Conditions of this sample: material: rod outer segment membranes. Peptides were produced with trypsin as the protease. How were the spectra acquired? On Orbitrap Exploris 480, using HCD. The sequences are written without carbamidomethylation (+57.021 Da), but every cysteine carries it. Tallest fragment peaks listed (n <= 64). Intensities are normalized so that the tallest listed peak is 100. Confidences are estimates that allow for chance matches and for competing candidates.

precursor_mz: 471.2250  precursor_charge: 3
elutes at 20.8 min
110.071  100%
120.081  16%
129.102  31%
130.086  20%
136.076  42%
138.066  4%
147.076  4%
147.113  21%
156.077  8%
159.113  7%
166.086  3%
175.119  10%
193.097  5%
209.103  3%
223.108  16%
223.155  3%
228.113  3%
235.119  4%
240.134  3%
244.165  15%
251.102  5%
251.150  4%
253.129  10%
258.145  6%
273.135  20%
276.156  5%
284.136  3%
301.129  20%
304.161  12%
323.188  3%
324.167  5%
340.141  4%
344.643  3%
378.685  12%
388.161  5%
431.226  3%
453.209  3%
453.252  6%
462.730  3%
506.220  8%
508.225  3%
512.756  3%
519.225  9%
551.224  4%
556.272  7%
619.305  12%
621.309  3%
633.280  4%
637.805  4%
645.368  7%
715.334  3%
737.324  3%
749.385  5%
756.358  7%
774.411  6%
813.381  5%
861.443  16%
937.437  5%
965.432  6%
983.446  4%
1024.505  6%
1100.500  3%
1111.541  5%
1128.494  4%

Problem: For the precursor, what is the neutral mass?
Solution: Subtract 1.00728 from the m/z and multiply the result by 3: 1410.653 Da.

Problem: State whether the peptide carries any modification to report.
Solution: No reportable modification.

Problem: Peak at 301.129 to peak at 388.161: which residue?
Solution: With a residue mass of 87.032, serine (S) matches the gap of 87.032.

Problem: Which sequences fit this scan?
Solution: HYSYSENRVEK
Match confidence: very strong

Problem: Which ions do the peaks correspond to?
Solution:
mz,ion
147.113,y1
276.156,y2
645.368,y5
323.188,y5^2
774.411,y6
861.443,y7
431.226,y7^2
1024.505,y8
512.756,y8^2
1111.541,y9
556.272,y9^2
637.805,y10^2
301.129,b2
388.161,b3
551.224,b4
519.225,b8^2
633.280,b10^2
129.102,y1-18
130.086,y1-17
258.145,y2-18
273.135,a2
223.108,internal YS-28
251.102,internal YS
110.071,imm. H
136.076,imm. Y

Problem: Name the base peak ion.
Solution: The ion at m/z 110.071 is imm. H, corresponding to the immonium ion of histidine.

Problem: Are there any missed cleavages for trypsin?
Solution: 1 left uncut: after R8.

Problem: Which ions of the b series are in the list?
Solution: b2, b3, b4, b8 and b10.